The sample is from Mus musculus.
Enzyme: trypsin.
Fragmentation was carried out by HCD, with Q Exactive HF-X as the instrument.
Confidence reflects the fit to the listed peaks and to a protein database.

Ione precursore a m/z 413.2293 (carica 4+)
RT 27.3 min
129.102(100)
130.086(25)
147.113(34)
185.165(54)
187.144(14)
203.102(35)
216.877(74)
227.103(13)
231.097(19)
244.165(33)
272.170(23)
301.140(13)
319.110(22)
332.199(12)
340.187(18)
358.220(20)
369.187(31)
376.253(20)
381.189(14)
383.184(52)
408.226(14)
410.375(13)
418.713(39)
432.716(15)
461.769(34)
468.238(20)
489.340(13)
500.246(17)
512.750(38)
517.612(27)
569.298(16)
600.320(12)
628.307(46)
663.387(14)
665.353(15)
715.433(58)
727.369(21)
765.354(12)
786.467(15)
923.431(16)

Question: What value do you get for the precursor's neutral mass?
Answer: Neutral mass: 1648.888 Da; formula: (m/z − 1.00728) × 4.

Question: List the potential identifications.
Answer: VDRLDGAHAPELTKK (99%)

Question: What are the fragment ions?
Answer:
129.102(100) [y(1)-H2O]
130.086(25) [y(1)-NH3]
147.113(34) [y(1)]
185.165(54) [none]
187.144(14) [none]
203.102(35) [none]
216.877(74) [none]
227.103(13) [none]
231.097(19) [none]
244.165(33) [none]
272.170(23) [none]
301.140(13) [none]
319.110(22) [none]
332.199(12) [y(9) 3+]
340.187(18) [PEL internal]
358.220(20) [y(6) 2+]
369.187(31) [none]
376.253(20) [y(3)]
381.189(14) [none]
383.184(52) [none]
408.226(14) [none]
410.375(13) [none]
418.713(39) [none]
432.716(15) [b(8) 2+]
461.769(34) [none]
468.238(20) [b(9) 2+]
489.340(13) [y(4)]
500.246(17) [DRLD internal]
512.750(38) [none]
517.612(27) [y(14) 3+]
569.298(16) [none]
600.320(12) [none]
628.307(46) [none]
663.387(14) [none]
665.353(15) [none]
715.433(58) [y(6)]
727.369(21) [b(7)]
765.354(12) [none]
786.467(15) [y(7)]
923.431(16) [none]

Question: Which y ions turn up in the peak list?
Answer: y1, y3, y4, y6, y7, y9 and y14.